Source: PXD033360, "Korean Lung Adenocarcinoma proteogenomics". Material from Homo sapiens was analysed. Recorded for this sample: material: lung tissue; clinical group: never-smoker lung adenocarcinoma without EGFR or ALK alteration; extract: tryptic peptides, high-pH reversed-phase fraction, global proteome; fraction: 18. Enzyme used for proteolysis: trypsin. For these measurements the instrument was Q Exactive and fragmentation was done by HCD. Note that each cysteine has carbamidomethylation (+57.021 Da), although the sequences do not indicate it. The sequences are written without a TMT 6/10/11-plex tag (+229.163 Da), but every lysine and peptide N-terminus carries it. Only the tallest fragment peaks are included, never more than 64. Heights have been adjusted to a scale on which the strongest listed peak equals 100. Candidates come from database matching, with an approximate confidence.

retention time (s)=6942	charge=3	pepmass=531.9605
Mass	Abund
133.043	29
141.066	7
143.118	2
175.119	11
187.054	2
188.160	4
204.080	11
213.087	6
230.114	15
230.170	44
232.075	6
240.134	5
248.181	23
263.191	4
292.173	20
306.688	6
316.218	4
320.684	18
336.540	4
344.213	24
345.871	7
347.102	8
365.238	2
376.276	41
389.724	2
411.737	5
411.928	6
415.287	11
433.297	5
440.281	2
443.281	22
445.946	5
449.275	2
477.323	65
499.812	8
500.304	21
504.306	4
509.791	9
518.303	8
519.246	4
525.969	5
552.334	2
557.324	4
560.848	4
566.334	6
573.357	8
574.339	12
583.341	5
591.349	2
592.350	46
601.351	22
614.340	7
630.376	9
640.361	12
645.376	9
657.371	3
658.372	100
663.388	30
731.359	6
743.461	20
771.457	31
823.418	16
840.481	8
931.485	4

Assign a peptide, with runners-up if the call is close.
NVGTGLCADTK
Chance of being right: 0.99

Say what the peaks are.
imm(C(cam)) = 133.04 | int CA-CO = 204.08 | intact tag = 230.17 | int CA = 232.08 | a1 = 316.22 | b1 = 344.21 | int CAD = 347.10 | y1 = 376.28 | a2 = 415.29 | b2 = 443.28 | y2 = 477.32 | b3 = 500.30 | a4 = 573.36 | y3-H2O = 574.34 | b4-H2O = 583.34 | y3 = 592.35 | b4 = 601.35 | a5 = 630.38 | b5-H2O = 640.36 | y4-H2O = 645.38 | b5 = 658.37 | y4 = 663.39 | a6 = 743.46 | b6 = 771.46 | y5 = 823.42 | b7 = 931.49

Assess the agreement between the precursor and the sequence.
m/z calculated: 531.9605. Resulting error: -0.1 ppm.

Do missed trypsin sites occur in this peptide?
No, none.

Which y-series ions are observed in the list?
y1, y2, y3, y4 and y5.